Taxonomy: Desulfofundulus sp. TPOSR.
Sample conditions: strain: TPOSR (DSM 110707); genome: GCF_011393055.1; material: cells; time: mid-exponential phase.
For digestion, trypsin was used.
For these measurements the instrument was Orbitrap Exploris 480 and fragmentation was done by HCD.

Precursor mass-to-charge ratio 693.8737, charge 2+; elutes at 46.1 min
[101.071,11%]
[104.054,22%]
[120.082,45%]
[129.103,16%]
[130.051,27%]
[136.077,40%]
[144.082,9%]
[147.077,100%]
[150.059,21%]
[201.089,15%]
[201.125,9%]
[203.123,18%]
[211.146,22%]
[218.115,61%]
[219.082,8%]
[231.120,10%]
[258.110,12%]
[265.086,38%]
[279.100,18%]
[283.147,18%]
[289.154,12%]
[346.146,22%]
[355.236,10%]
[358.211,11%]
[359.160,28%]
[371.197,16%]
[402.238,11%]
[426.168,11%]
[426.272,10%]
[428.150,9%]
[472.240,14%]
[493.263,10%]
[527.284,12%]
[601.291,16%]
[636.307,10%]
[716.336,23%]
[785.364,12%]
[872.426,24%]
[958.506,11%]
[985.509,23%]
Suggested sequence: MVDIGEAVGIIAAQ (secure, 99%)
Mods: none
Elemental formula: C60H103N15O20S
Theoretical neutral mass: 1385.7225 Da
Matched intensity: 51%
Bond coverage: 8 of 13
Measured neutral mass: 1385.733 Da
Termini: one end was not made by the enzyme
Stretches of unproven order: M1-V2, I4-A7, V8-G9
Labelled peaks:
[101.071,11%] [Imm-Q]
[104.054,22%] [Imm-M]
[120.082,45%] [?]
[129.103,16%] [?]
[130.051,27%] [y1-NH3]
[136.077,40%] [?]
[144.082,9%] [?]
[147.077,100%] [y1]
[150.059,21%] [?]
[201.089,15%] [y2-NH3]
[201.125,9%] [?]
[203.123,18%] [a2]
[211.146,22%] [?]
[218.115,61%] [y2]
[219.082,8%] [?]
[231.120,10%] [b2]
[258.110,12%] [int. GEA]
[265.086,38%] [?]
[279.100,18%] [?]
[283.147,18%] [?]
[289.154,12%] [y3]
[346.146,22%] [b3]
[355.236,10%] [int. GIIA]
[358.211,11%] [?]
[359.160,28%] [?]
[371.197,16%] [int. IGEA]
[402.238,11%] [y4]
[426.168,11%] [?]
[426.272,10%] [?]
[428.150,9%] [?]
[472.240,14%] [?]
[493.263,10%] [?]
[527.284,12%] [?]
[601.291,16%] [?]
[636.307,10%] [?]
[716.336,23%] [b7]
[785.364,12%] [?]
[872.426,24%] [b9]
[958.506,11%] [?]
[985.509,23%] [b10]